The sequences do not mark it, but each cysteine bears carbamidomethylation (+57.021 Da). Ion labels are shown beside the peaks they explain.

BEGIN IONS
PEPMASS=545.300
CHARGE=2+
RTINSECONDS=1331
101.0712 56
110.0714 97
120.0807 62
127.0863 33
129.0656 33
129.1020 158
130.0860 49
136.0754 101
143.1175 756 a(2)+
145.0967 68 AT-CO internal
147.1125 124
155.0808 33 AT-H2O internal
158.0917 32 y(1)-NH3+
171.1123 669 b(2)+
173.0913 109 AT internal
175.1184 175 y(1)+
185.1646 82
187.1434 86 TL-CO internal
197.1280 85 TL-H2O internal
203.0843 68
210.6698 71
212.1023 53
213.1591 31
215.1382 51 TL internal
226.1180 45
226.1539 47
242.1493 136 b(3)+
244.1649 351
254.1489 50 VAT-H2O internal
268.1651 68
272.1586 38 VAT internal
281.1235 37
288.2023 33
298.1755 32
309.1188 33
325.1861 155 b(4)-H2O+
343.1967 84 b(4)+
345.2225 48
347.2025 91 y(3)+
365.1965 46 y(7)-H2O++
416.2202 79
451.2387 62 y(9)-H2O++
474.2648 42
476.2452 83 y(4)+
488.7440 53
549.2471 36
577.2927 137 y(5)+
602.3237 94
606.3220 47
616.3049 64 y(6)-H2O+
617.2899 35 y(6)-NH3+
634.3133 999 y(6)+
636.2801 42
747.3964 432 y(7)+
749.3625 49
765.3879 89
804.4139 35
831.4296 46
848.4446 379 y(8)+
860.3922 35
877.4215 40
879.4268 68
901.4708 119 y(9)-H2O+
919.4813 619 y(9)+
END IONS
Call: AVATLGTETAR - near certain
Elemental formula: C45H80N14O17; Theoretical neutral mass: 1088.5826 Da; Intensity explained: 69%; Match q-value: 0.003; Protein match: Importin subunit beta-1-like (LOC116293409, A0A6P8HVS4); Measured neutral mass: 1088.585 Da

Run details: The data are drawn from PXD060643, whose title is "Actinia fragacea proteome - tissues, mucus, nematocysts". The analysed material came from Actinia fragacea. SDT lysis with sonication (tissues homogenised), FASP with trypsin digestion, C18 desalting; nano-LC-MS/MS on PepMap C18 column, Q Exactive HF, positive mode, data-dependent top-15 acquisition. The sample: material: nematocysts; extract: SDT buffer protein extract, trypsin digest. The digest was prepared with trypsin. Note that the instrument was Q Exactive HF.